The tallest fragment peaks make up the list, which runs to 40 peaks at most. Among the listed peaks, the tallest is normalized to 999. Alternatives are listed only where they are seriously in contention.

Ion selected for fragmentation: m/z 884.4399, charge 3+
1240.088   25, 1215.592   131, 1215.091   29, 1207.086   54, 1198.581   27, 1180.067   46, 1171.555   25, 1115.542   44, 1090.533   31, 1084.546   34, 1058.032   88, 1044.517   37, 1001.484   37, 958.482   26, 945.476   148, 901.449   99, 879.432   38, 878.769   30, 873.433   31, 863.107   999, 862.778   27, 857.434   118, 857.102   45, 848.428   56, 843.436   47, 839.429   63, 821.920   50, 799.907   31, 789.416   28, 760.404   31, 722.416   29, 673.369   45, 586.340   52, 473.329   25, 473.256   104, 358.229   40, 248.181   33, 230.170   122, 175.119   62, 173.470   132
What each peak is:
175.119: y1 +R
848.428: y8
945.476: y9 +P
358.229: b1 +(tmt)-Q
473.256: b2 +D
586.340: b3 +L
673.369: b4 +S
760.404: b5 +S
1084.546: y10-NH3
843.436: b6-CH4SO
1044.517: b8-CH4SO
863.107: precursor-CH4SO+++
878.769: precursor-NH3+++
230.170: intact tag
Peptide call: (tmt)-QDLSSM(ox)NSINSQRPLNNSGTSR (prob. 0.90)
Modifications: a TMT 6/10/11-plex tag on the N-terminus and oxidation on M6; Chemical formula: C102[13C]4H180N35[15N]O41S; Mass error: +1.8 ppm; Cleavages seen: 8 of 21; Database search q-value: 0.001; Source protein: General negative regulator of transcription subunit 4 (CTHT_0043390, G0S8U0); Residues: 241-262; Observed mass: 2650.298 Da; Residues the ladder does not order: M6-R13, L15-S21

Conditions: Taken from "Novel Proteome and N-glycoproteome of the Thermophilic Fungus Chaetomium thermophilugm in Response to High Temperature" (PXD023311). The sample comes from Thermochaetoides thermophila. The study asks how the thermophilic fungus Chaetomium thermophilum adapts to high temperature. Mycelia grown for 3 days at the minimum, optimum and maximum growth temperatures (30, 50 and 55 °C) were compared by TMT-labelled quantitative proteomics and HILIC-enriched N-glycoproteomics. Sample conditions: strain: CGMCC 3.17990; material: mycelium; medium: CCM medium; time: 3 days growth; temperature: 30, 50 and 55 °C mixed in one TMT set; fraction: 2. Protein digestion was performed with trypsin. Acquisition details: instrument Q Exactive Plus, fragmentation HCD.